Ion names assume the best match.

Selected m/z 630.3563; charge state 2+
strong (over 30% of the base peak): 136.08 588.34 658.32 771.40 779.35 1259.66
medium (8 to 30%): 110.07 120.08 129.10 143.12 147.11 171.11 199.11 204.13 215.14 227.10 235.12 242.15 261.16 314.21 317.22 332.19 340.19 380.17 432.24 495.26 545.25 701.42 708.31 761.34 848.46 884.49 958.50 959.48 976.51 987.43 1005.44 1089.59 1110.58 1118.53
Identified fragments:
  129.10 y1-H2O+
  143.12 a2+
  147.11 y1+
  171.11 b2+
  204.13 y2+
  317.22 y3+
  432.24 y4+
  588.34 y6+
  701.42 y7+
  848.46 y8+
  958.50 y9-H2O+
  959.48 y9-NH3+
  976.51 y9+
  1089.59 y10+
Suggested sequence: GILQM[Oxidation]IGVDIGK - firm, 99%
Chemical formula: C55H98N14O17S | Share of listed intensity explained: 28% | Backbone bonds with an ion: 9 of 11

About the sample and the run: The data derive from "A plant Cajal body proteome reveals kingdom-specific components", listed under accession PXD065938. Source species: Nicotiana benthamiana. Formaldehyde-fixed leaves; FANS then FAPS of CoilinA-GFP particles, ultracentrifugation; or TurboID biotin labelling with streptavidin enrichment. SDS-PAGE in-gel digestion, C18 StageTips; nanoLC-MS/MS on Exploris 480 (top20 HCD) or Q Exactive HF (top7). The sample: material: leaf nuclear fractions and isolated Cajal bodies; extract: fluorescence-activated sorted nuclei and particles, crosslink reversed; method: label-free, Orbitrap Exploris 480, top20 HCD; pooled peak list. Enzyme: trypsin. The peak lists were processed by MaxQuant, which moves fragments of known charge to their 1+ m/z.